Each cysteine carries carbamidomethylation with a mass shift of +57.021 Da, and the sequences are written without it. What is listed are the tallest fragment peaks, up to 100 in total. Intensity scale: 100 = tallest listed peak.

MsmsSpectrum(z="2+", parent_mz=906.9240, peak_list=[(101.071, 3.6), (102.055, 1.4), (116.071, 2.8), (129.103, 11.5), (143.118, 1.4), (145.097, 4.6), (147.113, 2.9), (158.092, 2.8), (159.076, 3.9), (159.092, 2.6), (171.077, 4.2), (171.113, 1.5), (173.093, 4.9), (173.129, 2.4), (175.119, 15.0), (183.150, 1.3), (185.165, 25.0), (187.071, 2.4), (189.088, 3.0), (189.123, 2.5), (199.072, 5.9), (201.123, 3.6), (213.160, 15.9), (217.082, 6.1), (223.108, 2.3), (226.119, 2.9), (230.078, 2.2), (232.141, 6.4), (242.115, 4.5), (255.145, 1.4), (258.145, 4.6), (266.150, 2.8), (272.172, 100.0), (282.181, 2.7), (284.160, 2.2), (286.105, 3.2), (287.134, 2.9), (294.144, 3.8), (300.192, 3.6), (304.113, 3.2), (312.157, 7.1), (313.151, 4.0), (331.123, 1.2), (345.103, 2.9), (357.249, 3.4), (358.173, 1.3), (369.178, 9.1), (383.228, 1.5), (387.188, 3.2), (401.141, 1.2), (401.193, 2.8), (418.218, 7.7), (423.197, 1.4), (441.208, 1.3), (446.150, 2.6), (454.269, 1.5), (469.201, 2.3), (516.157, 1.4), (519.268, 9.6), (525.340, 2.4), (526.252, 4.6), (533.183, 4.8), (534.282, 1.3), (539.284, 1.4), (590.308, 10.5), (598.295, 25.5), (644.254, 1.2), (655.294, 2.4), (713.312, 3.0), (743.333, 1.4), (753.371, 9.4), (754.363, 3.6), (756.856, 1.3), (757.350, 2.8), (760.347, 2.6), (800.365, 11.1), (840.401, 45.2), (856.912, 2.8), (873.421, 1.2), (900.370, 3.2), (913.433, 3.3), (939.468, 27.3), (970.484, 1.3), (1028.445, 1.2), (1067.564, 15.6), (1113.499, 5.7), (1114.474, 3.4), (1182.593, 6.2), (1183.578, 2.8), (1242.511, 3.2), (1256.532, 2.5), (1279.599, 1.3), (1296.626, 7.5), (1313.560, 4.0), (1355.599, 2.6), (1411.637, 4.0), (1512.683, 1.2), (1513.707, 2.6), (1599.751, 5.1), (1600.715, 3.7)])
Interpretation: ESLGLGGGNDLSDPNDPR [99%]
Chemical formula: C73H117N23O31; Mass error: +2.7 ppm; Intensity explained: 36%; Bonds covered: 11 of 17; From protein: Rho GDP-dissociation inhibitor (rdi-1, Q7RVX7); Position in protein: 44-61; Species: Neurospora crassa
Ions assigned:
y1 +R	175.12
y2 +P	272.17
y5 +PND	598.30
y6 +D	713.31
y7 +S	800.37
y8 +L	913.43
y9 +D	1028.45
y12 +GGN	1256.53
y13 +G	1313.56
b2 +ES	217.08
b4 +LG	387.19
y1-NH3	158.09
y2-NH3	255.15
b2-H2O	199.07
b3-H2O	312.16
b4-H2O	369.18
b6-H2O	539.28
a1	102.06
a2	189.09
int(SLG)	258.15

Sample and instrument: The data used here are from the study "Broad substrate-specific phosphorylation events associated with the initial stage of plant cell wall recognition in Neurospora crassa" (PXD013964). In terms of species, the sample is from Neurospora crassa. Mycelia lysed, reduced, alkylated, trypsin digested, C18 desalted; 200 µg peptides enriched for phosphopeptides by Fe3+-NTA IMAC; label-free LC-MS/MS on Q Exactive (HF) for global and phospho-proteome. Recorded for this sample: strain: FGSC 2489; genotype: wild type; medium: Vogel's salts, pre-grown on 2% sucrose; treatment: D-galacturonic acid + L-rhamnose; dose: 1 mM each; time: 2 minute. Peptides were generated by digestion with trypsin.